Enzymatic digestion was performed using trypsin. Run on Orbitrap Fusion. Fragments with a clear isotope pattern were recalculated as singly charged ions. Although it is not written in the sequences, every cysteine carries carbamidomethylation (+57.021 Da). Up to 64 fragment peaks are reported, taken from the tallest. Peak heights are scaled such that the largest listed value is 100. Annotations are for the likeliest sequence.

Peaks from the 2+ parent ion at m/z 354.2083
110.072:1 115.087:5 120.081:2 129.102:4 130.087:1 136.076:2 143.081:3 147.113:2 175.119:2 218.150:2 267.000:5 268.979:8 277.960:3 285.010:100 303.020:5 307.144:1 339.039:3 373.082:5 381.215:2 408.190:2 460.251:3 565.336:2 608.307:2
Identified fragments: {"147.113": "y1", "218.150": "y2", "381.215": "y3", "565.336": "y5", "143.081": "b2", "129.102": "y1-18", "130.087": "y1-17", "115.087": "a2", "136.076": "immonium Y"}
Suggested sequence: AAAIYAK
How sure: 90%
PTMs: none | Formula: C33H54N8O9 | Calculated mass: 706.4014 Da | Precursor error: +0.9 ppm | Backbone bonds with an ion: 4 of 6 | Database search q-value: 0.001 | Order not shown by the fragments: A3-I4